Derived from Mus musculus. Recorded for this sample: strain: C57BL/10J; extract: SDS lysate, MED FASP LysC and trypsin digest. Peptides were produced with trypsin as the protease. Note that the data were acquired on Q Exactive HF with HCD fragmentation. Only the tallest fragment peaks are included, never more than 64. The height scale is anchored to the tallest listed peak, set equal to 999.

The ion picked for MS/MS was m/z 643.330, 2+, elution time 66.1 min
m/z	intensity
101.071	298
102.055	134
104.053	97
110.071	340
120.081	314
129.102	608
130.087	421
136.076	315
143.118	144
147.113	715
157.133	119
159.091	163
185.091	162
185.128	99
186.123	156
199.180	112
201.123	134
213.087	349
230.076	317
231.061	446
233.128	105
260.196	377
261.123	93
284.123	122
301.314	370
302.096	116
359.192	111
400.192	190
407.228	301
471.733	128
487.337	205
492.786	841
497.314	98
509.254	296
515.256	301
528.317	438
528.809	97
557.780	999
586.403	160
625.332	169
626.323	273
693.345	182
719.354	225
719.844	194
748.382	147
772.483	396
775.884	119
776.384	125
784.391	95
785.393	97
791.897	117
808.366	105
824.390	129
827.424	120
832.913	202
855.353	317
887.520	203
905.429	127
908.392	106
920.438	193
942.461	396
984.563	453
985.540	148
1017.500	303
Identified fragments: {"147.11": "y_1 +K", "260.20": "y_2 +I", "487.34": "y_4 +AR", "586.40": "y_5 +V", "772.48": "y_6 +W", "887.52": "y_7 +D", "984.56": "y_8 +P", "492.79": "y_8^2", "231.06": "b_2 +DD", "302.10": "b_3 +A", "129.10": "y_1-H2O", "130.09": "y_1-NH3", "284.12": "int(DAP)", "159.09": "Imm-W"}
Peptide: DDAPDWVARIK
Conf.: secure
PTMs: none | Calculated mass: 1284.6463 Da | Bond coverage: 8 of 10 | Taxon: Mus musculus | Residues whose order the peaks leave open: A8-R9